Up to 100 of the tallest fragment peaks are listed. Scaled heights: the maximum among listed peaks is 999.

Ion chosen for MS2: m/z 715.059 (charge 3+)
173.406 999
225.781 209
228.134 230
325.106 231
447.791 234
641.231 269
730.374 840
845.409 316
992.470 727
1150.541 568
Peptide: LNELVLLVVSAFDPSLEQ[+0.9840]R, 80%
Measured neutral mass: 2142.155 Da
Peak annotations:
ion	m/z
b2+	228.13
y6+	730.37
y7+	845.41
y8+	992.47
y10+	1150.54

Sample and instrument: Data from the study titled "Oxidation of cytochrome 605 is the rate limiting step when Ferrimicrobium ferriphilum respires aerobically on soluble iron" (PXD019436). Sample origin: Ferrimicrobium acidiphilum DSM 19497. The sample: strain: DSM 19497; material: cells. The sample was digested using trypsin. Spectra from Orbitrap Fusion, fragmentation method HCD.